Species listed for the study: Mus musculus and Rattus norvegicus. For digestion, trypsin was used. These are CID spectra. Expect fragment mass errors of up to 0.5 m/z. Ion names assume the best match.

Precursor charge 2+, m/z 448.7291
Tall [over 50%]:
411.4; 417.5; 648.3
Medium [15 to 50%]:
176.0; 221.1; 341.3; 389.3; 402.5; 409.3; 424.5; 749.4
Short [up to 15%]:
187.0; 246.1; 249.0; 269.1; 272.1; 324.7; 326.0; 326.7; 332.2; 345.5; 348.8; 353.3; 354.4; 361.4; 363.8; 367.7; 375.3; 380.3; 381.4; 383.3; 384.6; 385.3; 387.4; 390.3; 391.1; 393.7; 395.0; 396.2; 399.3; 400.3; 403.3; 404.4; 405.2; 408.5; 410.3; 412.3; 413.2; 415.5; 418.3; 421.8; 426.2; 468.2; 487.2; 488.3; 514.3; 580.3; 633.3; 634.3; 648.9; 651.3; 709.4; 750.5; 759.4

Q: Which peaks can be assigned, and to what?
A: 246.1 is y2, 488.3 is y4, 648.3 is y5, 749.4 is y6, 249.0 is b2, 409.3 is b3, 651.3 is b5, 391.1 is b3-H2O, 633.3 is b5-H2O, 221.1 is a2, 634.3 is b5-H2O 13C

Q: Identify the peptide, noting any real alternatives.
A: {"FTC[+57.0215]IEVK": "99%"}

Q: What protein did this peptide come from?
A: Glycine receptor subunit alpha-2 (Glra2, Q7TNC8, Mus musculus), residues 241 to 247 (not unique: other genes encoding it, 4).

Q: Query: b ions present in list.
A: b2, b3 and b5.

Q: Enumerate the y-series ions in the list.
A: y2, y4, y5 and y6.